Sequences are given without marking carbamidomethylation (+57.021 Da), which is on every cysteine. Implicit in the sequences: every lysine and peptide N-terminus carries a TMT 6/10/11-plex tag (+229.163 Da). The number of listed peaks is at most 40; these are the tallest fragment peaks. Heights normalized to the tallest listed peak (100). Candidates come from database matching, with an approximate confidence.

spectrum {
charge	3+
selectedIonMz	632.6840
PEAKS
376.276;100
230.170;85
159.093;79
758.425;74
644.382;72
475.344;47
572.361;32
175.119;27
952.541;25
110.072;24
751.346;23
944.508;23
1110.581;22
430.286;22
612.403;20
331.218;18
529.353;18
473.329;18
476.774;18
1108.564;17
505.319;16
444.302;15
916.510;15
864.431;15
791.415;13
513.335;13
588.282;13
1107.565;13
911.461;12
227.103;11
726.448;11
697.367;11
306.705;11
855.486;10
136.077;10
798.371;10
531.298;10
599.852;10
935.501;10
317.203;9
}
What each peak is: 110.072 -> Imm-H, 159.093 -> Imm-W, 227.103 -> internal-PE, 230.170 -> cleaved tag, 306.705 -> y3(2+), 317.203 -> b1, 376.276 -> y1, 430.286 -> b2, 475.344 -> y2, 476.774 -> y6(2+), 529.353 -> b3, 612.403 -> y3, 644.382 -> b4, 726.448 -> y4, 758.425 -> b5, 855.486 -> y5, 916.510 -> a6, 944.508 -> b6, 952.541 -> y6
ID: SIVDNWPENHVK
Estimated probability: 99%
Competing matches: none found
Monoisotopic mass: 1895.0307 Da; Precursor mass error: -0.3 ppm; Share of listed intensity explained: 67%; Cleavages seen: 11 of 11; Neutral mass: 1895.030 Da

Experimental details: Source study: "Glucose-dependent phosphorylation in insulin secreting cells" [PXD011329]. Sampled organism(s): Rattus norvegicus. Experimental condition: strain: INS-1E; material: cell lysate; medium: Krebs-Ringer bicarbonate HEPES buffer; multiplexed conditions: high glucose 16.7 mM and low glucose 2.5 mM at 5, 30 and 60 min. Cleavage enzyme: trypsin. Analysis was carried out on LTQ Orbitrap Elite.